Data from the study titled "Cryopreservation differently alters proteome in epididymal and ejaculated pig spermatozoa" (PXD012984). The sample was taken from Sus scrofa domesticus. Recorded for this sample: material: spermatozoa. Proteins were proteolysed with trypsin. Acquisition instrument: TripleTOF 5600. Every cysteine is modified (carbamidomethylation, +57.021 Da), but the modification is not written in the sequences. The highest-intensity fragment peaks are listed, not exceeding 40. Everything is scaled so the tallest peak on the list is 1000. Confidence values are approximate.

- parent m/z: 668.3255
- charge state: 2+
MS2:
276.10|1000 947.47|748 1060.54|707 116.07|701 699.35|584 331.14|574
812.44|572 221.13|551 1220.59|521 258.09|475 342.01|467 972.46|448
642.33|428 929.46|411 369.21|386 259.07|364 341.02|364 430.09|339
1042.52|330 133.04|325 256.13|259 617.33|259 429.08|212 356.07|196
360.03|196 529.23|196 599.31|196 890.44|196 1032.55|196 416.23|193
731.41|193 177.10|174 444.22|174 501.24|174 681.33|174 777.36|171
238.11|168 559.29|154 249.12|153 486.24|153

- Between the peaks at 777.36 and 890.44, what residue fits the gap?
  It works out to 113.08, which fits leucine or isoleucine (L/I) (residue mass 113.08).

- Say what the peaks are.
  [(116.07, "y1+ +P"), (276.10, "y2+ +C"), (559.29, "y5+ +LGI"), (249.12, "b2+ +TF"), (617.33, "b6+"), (777.36, "b7+ +C"), (890.44, "b8+ +L"), (947.47, "b9+ +G"), (1060.54, "b10+ +I"), (1220.59, "b11+ +C"), (258.09, "y2-H2O+"), (972.46, "y9-H2O+"), (486.24, "b5-H2O+"), (599.31, "b6-H2O+"), (929.46, "b9-H2O+"), (1042.52, "b10-H2O+"), (221.13, "a2+"), (1032.55, "a10+"), (256.13, "internal PSA"), (331.14, "internal CLG"), (369.21, "internal PSAL"), (444.22, "internal LCLG"), (642.33, "internal PSALCL"), (133.04, "immonium C(cam)")]

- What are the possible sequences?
  1. TFPSALCLGICP	0.99